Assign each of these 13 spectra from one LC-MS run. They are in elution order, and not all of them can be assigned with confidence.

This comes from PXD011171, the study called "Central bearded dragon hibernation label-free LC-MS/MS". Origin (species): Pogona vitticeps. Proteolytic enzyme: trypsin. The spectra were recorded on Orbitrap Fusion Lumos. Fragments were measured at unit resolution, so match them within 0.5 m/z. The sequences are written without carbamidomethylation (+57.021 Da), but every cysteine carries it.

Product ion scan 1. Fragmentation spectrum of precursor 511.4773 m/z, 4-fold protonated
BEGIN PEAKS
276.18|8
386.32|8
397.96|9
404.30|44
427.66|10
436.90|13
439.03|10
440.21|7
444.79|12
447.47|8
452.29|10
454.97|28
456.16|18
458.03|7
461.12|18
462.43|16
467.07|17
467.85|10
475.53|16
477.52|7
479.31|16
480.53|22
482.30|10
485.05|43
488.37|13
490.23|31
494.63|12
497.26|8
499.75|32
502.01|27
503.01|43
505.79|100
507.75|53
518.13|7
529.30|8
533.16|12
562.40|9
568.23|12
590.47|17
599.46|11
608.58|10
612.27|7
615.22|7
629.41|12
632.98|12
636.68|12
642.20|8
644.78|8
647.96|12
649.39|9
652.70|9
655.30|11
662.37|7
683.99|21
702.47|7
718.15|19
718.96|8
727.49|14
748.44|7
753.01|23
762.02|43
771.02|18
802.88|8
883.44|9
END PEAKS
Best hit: SCDRINHHCEGSSVQTR (0.99)
Chemical formula: C78H127N31O30S2
Calculated monoisotopic mass: 2041.8807 Da
Backbone bonds with an ion: 8 of 16
Marked peaks: 276.18 -> y2, 386.32 -> y3-H2O, 404.30 -> y3, 590.47 -> y5, 615.22 -> b5-NH3, 649.39 -> y11++, 655.30 -> b10++, 683.99 -> b11++, 727.49 -> b12++, 762.02 -> b13-H2O++, 771.02 -> b13++, 883.44 -> b7

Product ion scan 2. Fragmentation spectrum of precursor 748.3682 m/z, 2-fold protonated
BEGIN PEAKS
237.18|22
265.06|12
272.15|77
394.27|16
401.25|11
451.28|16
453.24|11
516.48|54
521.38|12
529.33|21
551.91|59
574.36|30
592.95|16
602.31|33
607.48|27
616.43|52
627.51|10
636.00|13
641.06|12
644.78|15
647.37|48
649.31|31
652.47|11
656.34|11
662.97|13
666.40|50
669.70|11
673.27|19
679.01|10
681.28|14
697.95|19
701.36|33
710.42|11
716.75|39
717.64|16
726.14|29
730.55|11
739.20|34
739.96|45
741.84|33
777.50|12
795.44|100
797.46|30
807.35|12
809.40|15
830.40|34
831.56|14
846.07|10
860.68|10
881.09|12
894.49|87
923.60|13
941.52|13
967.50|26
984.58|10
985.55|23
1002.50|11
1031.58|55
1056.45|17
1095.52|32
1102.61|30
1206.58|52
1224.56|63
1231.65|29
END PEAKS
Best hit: TYEAHVEHKEPR (0.99)
Chemical formula: C65H98N20O21
Calculated monoisotopic mass: 1494.7215 Da
Backbone bonds with an ion: 10 of 11
Marked peaks: 237.18 -> a2, 265.06 -> b2, 272.15 -> y2, 394.27 -> b3, 401.25 -> y3, 516.48 -> y8++, 529.33 -> y4, 551.91 -> y9++, 602.31 -> b5, 616.43 -> y10++, 666.40 -> y5, 697.95 -> y11++, 701.36 -> b6, 739.20 -> prec-H2O++, 795.44 -> y6, 830.40 -> b7, 831.56 -> b7 iso1, 894.49 -> y7, 967.50 -> b8, 1031.58 -> y8, 1095.52 -> b9, 1102.61 -> y9, 1206.58 -> b10-H2O, 1224.56 -> b10, 1231.65 -> y10

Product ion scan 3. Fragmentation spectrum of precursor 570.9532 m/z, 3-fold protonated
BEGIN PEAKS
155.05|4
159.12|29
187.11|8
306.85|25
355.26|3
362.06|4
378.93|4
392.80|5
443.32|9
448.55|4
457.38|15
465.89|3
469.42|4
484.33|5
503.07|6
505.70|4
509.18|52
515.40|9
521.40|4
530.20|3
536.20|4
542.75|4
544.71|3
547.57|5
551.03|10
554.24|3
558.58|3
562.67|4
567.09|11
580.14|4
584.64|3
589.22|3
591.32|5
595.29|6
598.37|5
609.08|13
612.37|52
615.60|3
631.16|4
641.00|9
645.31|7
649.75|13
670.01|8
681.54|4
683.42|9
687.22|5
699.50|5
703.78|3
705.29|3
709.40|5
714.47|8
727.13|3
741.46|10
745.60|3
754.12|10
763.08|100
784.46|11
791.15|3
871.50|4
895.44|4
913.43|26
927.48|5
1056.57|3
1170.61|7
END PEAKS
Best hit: SVPEKNEWEPPDRK (0.99)
Chemical formula: C75H115N21O25
Calculated monoisotopic mass: 1709.8373 Da
Backbone bonds with an ion: 9 of 13
Marked peaks: 159.12 -> imm(W), 187.11 -> b2, 306.85 -> y5++, 392.80 -> b7++, 509.18 -> y12+++, 515.40 -> y4, 612.37 -> y5, 641.00 -> y10-H2O++, 649.75 -> y10++, 714.47 -> y11++, 741.46 -> y6, 754.12 -> y12-H2O++, 763.08 -> y12++, 784.46 -> b7, 927.48 -> y7, 1056.57 -> y8, 1170.61 -> y9

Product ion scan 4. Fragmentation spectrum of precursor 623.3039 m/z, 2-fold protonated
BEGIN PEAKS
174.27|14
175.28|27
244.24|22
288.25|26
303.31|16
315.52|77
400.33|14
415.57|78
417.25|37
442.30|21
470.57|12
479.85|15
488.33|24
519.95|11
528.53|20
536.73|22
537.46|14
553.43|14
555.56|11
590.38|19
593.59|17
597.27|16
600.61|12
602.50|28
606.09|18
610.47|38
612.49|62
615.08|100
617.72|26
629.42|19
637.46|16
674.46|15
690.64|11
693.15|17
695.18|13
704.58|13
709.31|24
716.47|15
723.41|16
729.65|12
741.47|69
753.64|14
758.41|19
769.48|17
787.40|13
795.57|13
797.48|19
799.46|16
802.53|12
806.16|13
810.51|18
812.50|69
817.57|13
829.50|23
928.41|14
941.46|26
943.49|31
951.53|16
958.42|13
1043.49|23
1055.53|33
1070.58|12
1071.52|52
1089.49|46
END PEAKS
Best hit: [+42.0106]-MNEAEGLRQR (0.99)
Chemical formula: C49H84N18O18S
Calculated monoisotopic mass: 1244.5932 Da
Backbone bonds with an ion: 9 of 9
Marked peaks: 174.27 -> b1, 175.28 -> y1, 288.25 -> b2, 303.31 -> y2, 315.52 -> y5++, 415.57 -> y7++, 417.25 -> b3, 479.85 -> y8++, 488.33 -> b4, 612.49 -> y5-NH3, 629.42 -> y5, 674.46 -> b6, 741.47 -> y6-NH3, 758.41 -> y6, 769.48 -> b7-H2O, 787.40 -> b7, 829.50 -> y7, 943.49 -> b8, 1071.52 -> b9

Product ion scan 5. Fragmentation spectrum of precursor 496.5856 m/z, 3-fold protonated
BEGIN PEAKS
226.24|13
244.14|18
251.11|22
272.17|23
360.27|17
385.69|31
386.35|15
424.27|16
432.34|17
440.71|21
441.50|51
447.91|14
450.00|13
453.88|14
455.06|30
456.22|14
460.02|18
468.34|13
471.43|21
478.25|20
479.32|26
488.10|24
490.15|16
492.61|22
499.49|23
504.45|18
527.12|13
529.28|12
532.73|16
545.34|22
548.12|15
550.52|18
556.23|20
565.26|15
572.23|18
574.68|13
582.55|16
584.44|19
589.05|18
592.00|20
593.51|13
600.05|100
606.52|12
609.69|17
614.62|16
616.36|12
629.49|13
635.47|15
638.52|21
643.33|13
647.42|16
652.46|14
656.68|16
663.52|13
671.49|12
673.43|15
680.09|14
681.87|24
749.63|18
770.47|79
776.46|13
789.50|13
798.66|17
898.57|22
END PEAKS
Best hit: ECSNVQPKLWAR (0.99)
Chemical formula: C64H102N20O19S
Calculated monoisotopic mass: 1486.7351 Da
Backbone bonds with an ion: 8 of 11
Marked peaks: 385.69 -> y6++, 432.34 -> y3, 450.00 -> y7++, 499.49 -> y8++, 545.34 -> y4, 572.23 -> b5-H2O, 600.05 -> y10++, 673.43 -> y5, 680.09 -> y11++, 770.47 -> y6, 898.57 -> y7

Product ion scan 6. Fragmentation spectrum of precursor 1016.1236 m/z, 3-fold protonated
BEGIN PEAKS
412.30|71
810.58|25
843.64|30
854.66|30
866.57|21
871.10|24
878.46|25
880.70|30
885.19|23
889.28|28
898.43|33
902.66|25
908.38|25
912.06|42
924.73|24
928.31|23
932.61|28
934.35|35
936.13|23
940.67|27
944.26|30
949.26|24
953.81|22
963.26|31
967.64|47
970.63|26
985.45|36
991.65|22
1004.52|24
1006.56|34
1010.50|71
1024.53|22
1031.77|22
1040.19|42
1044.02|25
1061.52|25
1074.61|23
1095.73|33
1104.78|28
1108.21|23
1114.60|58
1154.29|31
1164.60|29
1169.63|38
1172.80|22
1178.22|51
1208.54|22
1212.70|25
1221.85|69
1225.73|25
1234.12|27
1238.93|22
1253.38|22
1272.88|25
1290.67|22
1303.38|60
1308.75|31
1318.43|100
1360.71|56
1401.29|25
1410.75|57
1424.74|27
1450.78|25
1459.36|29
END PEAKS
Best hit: KVVDYSQFQESDDADEEYGRDSAPPAK (0.99)
Chemical formula: C130H192N34O51
Calculated monoisotopic mass: 3045.3476 Da
Backbone bonds with an ion: 11 of 26
Marked peaks: 412.30 -> y4, 898.43 -> y9, 912.06 -> y17++, 940.67 -> y25+++, 1010.50 -> prec-H2O+++, 1061.52 -> y10, 1095.73 -> b9, 1172.80 -> b20-H2O++ or y11-H2O, 1178.22 -> y21++, 1212.70 -> y22-H2O++, 1221.85 -> y22++, 1238.93 -> b21++, 1303.38 -> y23++, 1318.43 -> b23++, 1360.71 -> y24++, 1401.29 -> y25-H2O++, 1450.78 -> b26++ or y26-H2O++

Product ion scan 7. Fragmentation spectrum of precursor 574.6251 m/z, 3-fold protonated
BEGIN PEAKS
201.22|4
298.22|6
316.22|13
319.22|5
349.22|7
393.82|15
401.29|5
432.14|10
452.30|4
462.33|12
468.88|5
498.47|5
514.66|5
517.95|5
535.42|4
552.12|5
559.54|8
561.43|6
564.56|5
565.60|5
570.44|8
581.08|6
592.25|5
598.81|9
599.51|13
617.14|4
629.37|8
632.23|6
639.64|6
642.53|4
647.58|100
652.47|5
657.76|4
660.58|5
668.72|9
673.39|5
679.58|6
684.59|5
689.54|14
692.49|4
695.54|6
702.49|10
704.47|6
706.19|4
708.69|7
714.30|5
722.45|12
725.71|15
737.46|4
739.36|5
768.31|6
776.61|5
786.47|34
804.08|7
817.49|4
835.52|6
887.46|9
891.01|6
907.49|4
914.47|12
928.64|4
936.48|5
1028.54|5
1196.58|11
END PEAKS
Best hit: ISDLPPANPDHIGGYR (0.99)
Chemical formula: C76H116N22O24
Calculated monoisotopic mass: 1720.8533 Da
Backbone bonds with an ion: 9 of 15
Marked peaks: 201.22 -> b2, 298.22 -> b3-H2O, 316.22 -> b3, 393.82 -> y11-H2O+++, 432.14 -> y12+++, 452.30 -> y4, 570.44 -> b11-H2O++, 598.81 -> y11++, 647.58 -> y12++, 702.49 -> y6, 817.49 -> y7, 887.46 -> b9-H2O, 914.47 -> y8, 1028.54 -> y9, 1196.58 -> y11

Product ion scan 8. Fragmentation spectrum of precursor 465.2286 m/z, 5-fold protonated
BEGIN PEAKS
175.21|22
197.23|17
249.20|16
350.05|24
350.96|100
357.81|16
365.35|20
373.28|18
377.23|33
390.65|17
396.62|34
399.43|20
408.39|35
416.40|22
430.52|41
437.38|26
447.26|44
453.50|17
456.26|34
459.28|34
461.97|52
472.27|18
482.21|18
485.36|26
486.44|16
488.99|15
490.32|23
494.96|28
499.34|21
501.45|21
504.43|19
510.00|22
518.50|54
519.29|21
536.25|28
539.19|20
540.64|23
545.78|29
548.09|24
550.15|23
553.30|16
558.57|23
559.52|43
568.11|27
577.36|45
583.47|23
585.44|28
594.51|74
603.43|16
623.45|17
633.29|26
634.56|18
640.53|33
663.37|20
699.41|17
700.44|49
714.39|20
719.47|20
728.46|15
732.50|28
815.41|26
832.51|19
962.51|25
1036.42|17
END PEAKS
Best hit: YKEHDFSEVPKFTHSLSDR (0.99)
Chemical formula: C104H152N28O33
Calculated monoisotopic mass: 2321.1077 Da
Backbone bonds with an ion: 10 of 18
Marked peaks: 175.21 -> y1, 357.81 -> y6++, 377.23 -> y3, 396.62 -> y10+++, 408.39 -> y7++, 461.97 -> prec-H2O^5, 472.27 -> y4-H2O, 490.32 -> y4, 545.78 -> y9++, 559.52 -> b9-H2O++, 577.36 -> y5, 594.51 -> y10++, 714.39 -> y6, 815.41 -> y7, 962.51 -> y8, 1036.42 -> b8

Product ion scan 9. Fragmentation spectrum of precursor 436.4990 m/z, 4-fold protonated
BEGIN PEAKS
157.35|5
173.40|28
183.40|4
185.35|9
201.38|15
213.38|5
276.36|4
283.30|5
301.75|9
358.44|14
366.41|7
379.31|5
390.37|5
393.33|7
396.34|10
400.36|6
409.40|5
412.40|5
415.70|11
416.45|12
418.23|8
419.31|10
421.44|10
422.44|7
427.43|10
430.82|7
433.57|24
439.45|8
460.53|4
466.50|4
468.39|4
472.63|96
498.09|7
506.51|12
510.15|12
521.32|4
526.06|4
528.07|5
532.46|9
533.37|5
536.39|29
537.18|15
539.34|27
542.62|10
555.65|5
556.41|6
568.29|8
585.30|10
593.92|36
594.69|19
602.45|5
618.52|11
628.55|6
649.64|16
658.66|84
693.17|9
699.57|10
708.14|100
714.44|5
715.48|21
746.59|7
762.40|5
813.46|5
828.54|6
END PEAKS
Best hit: GASIVEDKLVEGLRTR (0.99)
Chemical formula: C74H131N23O25
Calculated monoisotopic mass: 1741.9686 Da
Backbone bonds with an ion: 8 of 15
Marked peaks: 276.36 -> y2, 301.75 -> y5++, 396.34 -> y10+++, 415.70 -> y7++, 472.63 -> y8++ or y12+++, 510.15 -> y13+++, 536.39 -> y9++, 539.34 -> b6-H2O or y14+++, 593.92 -> y10++, 602.45 -> y5, 658.66 -> y11++, 708.14 -> y12++, 714.44 -> y6-NH3, 813.46 -> y7-NH3

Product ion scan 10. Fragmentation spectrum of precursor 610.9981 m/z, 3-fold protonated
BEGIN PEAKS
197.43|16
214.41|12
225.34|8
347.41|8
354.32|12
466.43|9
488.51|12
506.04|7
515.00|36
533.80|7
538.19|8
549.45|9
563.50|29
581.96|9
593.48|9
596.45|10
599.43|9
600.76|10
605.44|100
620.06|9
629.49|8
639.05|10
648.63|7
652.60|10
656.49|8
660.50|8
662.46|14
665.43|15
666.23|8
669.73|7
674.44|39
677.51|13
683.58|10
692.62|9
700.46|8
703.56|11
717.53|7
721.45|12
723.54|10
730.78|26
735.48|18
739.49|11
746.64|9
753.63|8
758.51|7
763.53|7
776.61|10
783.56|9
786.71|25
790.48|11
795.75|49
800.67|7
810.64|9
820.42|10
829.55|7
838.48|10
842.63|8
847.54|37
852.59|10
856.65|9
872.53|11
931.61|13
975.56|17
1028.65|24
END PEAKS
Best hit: QIELEGSVKGIQSDLSK (0.99)
Chemical formula: C78H135N21O29
Calculated monoisotopic mass: 1829.9735 Da
Backbone bonds with an ion: 9 of 16
Marked peaks: 347.41 -> y3, 488.51 -> y9++, 538.19 -> y10++, 549.45 -> y5, 596.45 -> b5-NH3, 605.44 -> prec-H2O+++, 674.44 -> y13++, 677.51 -> y6, 739.49 -> b7-H2O, 790.48 -> y7, 795.75 -> y15++, 829.55 -> y8-H2O, 847.54 -> y8, 856.65 -> b8, 975.56 -> y9

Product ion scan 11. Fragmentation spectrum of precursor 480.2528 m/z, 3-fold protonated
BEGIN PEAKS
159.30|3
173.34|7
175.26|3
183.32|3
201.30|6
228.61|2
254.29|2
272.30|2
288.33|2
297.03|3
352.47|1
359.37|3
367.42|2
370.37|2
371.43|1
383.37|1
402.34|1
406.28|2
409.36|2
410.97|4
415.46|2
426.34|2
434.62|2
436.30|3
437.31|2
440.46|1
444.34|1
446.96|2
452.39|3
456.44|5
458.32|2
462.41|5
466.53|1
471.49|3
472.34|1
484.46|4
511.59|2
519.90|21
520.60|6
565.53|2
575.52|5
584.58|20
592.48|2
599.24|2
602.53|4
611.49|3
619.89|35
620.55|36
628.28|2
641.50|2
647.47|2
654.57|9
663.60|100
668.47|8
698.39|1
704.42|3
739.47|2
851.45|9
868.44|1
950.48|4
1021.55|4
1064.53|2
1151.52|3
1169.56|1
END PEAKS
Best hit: LSAEAVFERFNR (0.99)
Chemical formula: C64H99N19O19
Calculated monoisotopic mass: 1437.7365 Da
Backbone bonds with an ion: 8 of 11
Marked peaks: 173.34 -> a2, 175.26 -> y1, 183.32 -> b2-H2O, 201.30 -> b2, 272.30 -> b3, 297.03 -> y4++, 415.46 -> b8-H2O++, 436.30 -> y3, 484.46 -> y7++, 519.90 -> y8++, 584.58 -> y9++, 619.89 -> y10++, 654.57 -> y11-H2O++, 663.60 -> y11++, 704.42 -> y5-NH3, 851.45 -> y6-NH3

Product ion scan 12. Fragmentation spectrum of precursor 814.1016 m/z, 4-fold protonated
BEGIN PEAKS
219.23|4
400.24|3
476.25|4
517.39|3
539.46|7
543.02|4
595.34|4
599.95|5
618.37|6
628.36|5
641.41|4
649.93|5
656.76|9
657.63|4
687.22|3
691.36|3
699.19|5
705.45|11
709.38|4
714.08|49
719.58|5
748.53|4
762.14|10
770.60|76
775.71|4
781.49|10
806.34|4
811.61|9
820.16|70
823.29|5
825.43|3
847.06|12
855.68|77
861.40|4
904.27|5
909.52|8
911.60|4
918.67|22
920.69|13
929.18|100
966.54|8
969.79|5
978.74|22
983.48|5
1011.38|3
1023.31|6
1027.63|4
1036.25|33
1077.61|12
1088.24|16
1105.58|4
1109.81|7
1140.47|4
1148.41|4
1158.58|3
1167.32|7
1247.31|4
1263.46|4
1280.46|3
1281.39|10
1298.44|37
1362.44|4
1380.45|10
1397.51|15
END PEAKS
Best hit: ASEGMNNGCDFDVFAVINNNTPEEHRCR (0.99)
Chemical formula: C132H201N43O48S3
Calculated monoisotopic mass: 3252.3771 Da
Backbone bonds with an ion: 14 of 27
Marked peaks: 476.25 -> b5, 599.95 -> y9++, 628.36 -> y4, 656.76 -> y10++, 687.22 -> b7-NH3, 714.08 -> y11++, 770.60 -> y12++, 820.16 -> y13++, 855.68 -> y14++, 904.27 -> b9-NH3, 929.18 -> y15++, 978.74 -> y16++, 983.48 -> y7, 1036.25 -> b10 or y17++, 1109.81 -> y18++, 1167.32 -> y19++, 1247.31 -> y20++, 1280.46 -> b12-H2O, 1281.39 -> b12-NH3, 1298.44 -> b12, 1380.45 -> b13-NH3, 1397.51 -> b13

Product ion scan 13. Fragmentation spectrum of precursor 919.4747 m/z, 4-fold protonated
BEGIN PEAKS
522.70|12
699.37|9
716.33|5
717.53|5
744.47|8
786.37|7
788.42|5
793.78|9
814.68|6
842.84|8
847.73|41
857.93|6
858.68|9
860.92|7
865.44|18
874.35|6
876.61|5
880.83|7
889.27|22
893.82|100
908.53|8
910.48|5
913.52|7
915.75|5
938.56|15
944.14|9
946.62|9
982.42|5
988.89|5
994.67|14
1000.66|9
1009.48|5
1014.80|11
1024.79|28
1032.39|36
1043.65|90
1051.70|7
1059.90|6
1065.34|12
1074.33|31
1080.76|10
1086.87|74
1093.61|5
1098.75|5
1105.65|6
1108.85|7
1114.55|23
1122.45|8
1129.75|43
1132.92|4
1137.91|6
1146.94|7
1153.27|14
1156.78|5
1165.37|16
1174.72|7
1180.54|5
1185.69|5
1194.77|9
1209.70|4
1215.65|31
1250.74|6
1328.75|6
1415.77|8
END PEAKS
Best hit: YMM[+15.9949]PKGVDPSKVASALSPDGVLSITAPTTGQAALER (0.45) or YM[+15.9949]MPKGVDPSKVASALSPDGVLSITAPTTGQAALER (0.40)
Marked peaks (best match): 522.70 -> y10++, 744.47 -> y7, 814.68 -> y16++, 938.56 -> b8 or b18++, 946.62 -> y9, 1024.79 -> b20++, 1043.65 -> y10, 1065.34 -> b21-H2O++, 1074.33 -> b21++, 1114.55 -> y11, 1215.65 -> y12, 1250.74 -> b11, 1328.75 -> y13, 1415.77 -> y14 or b28++